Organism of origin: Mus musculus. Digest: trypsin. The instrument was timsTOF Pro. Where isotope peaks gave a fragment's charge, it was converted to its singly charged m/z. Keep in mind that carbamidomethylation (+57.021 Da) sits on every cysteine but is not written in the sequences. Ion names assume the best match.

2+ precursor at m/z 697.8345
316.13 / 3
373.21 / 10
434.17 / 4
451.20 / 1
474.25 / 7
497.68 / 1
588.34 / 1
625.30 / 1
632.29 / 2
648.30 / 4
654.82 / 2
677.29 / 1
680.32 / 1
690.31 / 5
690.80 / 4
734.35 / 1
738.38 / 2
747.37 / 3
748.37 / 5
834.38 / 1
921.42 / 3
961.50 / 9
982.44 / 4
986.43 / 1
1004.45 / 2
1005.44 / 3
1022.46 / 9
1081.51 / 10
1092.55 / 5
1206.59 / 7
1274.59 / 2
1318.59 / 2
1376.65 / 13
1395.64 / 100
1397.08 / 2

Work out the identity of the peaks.
373.21 = y3 | 434.17 = b4 | 474.25 = y4 | 648.30 = b5 | 747.37 = y6 | 921.42 = b7 | 961.50 = y7 | 1004.45 = b8-H2O | 1005.44 = b8-NH3 | 1022.46 = b8 | 1092.55 = y8 | 1206.59 = y9

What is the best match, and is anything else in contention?
STNMK[hydroxyisobutyryl]CLTPEK
Estimated confidence: 90%

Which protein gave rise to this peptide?
Coatomer subunit beta (Copb1, Q9JIF7), residues 872 to 882.

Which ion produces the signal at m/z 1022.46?
It is b8 at m/z 1022.46: the first 8 residues (STNMKCLT), charge 1+.

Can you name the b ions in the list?
b4, b5, b7 and b8.

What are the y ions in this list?
y3, y4, y6, y7, y8 and y9.